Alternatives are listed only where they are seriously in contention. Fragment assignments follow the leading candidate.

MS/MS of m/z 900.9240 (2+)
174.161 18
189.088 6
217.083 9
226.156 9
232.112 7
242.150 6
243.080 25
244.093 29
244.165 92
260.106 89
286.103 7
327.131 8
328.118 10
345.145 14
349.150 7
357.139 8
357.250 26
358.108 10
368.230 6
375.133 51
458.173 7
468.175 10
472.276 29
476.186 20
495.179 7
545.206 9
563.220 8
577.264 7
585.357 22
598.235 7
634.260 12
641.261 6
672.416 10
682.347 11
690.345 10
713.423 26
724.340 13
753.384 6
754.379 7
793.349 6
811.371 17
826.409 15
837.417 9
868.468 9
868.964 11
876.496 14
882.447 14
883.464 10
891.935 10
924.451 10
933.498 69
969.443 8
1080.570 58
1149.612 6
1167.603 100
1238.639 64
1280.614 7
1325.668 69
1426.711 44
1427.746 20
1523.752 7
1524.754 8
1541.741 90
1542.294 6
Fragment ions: 244.17 is y2 +PK | 357.25 is y3 +L | 472.28 is y4 +D | 585.36 is y5 +L | 713.42 is y6 +Q | 933.50 is y8 +GY | 1080.57 is y9 +F | 1167.60 is y10 +S | 1238.64 is y11 +A | 1325.67 is y12 +S | 1426.71 is y13 +T | 1541.74 is y14 +D | 260.11 is b2 +MQ | 375.13 is b3 +D | 476.19 is b4 +T | 563.22 is b5 +S | 226.16 is y2-H2O | 1523.75 is y14-H2O | 826.41 is y15-H2O^2+ | 243.08 is b2-NH3 | 358.11 is b3-NH3 | 458.17 is b4-H2O | 545.21 is b5-H2O | 232.11 is a2 | 189.09 is internal-TS | 217.08 is internal-DT | 242.15 is internal-QL | 244.09 is internal-QD | 349.15 is internal-GYQ | 1524.75 is y14-H2O iso1
Suggested sequence: MQDTSASFGYQLDLPK
How sure: 0.99
Alternatives: n/a
Elemental formula: C79H121N19O27S
Theoretical neutral mass: 1799.8400 Da
Precursor mass error: -3.6 ppm
Backbone bonds with an ion: 12 of 15
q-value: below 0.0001
Neutral mass: 1799.833 Da
Residues whose order the peaks leave open: M1-Q2, G9-Y10, P15-K16

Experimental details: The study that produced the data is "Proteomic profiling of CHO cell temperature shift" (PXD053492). Sample: Cricetulus griseus. Sample conditions: strain: CHO-K1 (monoclonal antibody producing); material: cells; medium: SFM-II; treatment: 37 °C (no shift). Peptides were generated by digestion with trypsin. Precursors were fragmented using HCD; instrument: Orbitrap Eclipse.